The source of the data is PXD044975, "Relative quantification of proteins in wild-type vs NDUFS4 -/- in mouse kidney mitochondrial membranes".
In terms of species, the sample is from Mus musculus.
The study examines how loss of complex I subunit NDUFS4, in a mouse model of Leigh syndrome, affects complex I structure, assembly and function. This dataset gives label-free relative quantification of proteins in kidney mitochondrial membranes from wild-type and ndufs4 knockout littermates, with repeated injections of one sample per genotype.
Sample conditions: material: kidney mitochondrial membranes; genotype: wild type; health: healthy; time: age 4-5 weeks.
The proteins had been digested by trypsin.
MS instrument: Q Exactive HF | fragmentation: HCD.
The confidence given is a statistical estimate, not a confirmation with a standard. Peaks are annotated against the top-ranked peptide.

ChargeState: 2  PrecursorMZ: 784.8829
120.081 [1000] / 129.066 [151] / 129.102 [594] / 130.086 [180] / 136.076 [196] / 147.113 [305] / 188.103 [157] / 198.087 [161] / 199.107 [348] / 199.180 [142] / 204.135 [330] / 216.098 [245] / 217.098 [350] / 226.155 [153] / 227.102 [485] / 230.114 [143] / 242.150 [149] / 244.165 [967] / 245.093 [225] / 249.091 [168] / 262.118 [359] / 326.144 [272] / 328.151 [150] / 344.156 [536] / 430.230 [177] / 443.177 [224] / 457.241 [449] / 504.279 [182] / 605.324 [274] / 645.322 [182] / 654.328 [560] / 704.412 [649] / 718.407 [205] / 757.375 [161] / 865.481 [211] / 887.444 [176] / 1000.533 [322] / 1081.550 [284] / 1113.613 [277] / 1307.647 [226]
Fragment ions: 147.113 -> y1 +K; 204.135 -> y2 +G; 504.279 -> y5 +GKD; 605.324 -> y6 +T; 718.407 -> y7 +L; 865.481 -> y8 +F; 1081.550 -> y10 +TD; 1307.647 -> y12 +PE; 654.328 -> y12^2; 262.118 -> b2 +FN; 129.102 -> y1-H2O; 130.086 -> y1-NH3; 430.230 -> y4-NH3; 645.322 -> y12-H2O^2; 245.093 -> b2-NH3; 328.151 -> internal-PET; 443.177 -> internal-PETD; 120.081 -> Imm-F
Assignment: FNPETDFLTGKDGK
Match probability: 99%
Chemical formula: C70H105N17O24; Theoretical neutral mass: 1567.7518 Da; Precursor error: -0.4 ppm; Backbone bonds with an ion: 8 of 13; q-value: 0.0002; Taxon: Mus musculus